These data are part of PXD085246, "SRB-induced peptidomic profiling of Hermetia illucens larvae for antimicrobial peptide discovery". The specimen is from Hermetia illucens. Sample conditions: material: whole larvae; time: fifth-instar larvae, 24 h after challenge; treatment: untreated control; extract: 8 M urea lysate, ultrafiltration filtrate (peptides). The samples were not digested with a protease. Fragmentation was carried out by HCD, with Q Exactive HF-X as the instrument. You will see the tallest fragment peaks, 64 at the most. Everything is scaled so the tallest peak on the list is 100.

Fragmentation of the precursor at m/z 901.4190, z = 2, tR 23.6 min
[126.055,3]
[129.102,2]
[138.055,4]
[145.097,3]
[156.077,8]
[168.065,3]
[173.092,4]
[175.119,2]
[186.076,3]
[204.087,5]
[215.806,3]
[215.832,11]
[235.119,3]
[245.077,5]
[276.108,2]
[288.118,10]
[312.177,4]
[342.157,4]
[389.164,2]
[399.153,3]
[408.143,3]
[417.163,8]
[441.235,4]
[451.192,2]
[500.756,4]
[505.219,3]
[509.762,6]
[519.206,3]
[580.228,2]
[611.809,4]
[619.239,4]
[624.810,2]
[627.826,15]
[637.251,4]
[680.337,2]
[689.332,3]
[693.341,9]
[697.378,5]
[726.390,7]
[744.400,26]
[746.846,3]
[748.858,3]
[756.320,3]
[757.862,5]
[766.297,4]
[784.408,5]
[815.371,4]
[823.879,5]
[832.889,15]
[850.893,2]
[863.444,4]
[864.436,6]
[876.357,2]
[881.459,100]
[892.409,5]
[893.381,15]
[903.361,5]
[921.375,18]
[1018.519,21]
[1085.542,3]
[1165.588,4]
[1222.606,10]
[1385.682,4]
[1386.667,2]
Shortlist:
1. TADEYGFHPSGTNIRH (confidence 0.99)
Modifications: none | Calculated monoisotopic mass: 1800.8180 Da | Backbone bonds with an ion: 12 of 15 | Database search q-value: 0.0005 | Protein match: Pupal cuticle protein Edg-78E (HERILL_LOCUS13171, A0A7R8V1E0) | Residues whose order the peaks leave open: G11-I14
Peak labels:
- 145.097: a2
- 156.077: y1
- 173.092: b2
- 235.119: internal HP
- 245.077: internal DE
- 288.118: b3
- 312.177: y2
- 342.157: internal GFH
- 389.164: a4
- 399.153: b4-H2O
- 408.143: internal DEY
- 417.163: b4
- 441.235: y8++
- 500.756: y9-H2O++
- 505.219: internal YGFH
- 509.762: y9++
- 580.228: b5
- 611.809: y11++
- 619.239: b6-H2O
- 637.251: b6
- 693.341: y12++
- 697.378: y6
- 748.858: y13-H2O++
- 757.862: y13++
- 784.408: y7
- 815.371: y14++
- 823.879: b15++
- 850.893: y15++
- 863.444: y8-H2O
- 864.436: y8-NH3
- 881.459: y8
- 892.409: prec-H2O++
- 893.381: a8
- 903.361: b8-H2O
- 921.375: b8
- 1018.519: y9
- 1165.588: y10
- 1222.606: y11
- 1385.682: y12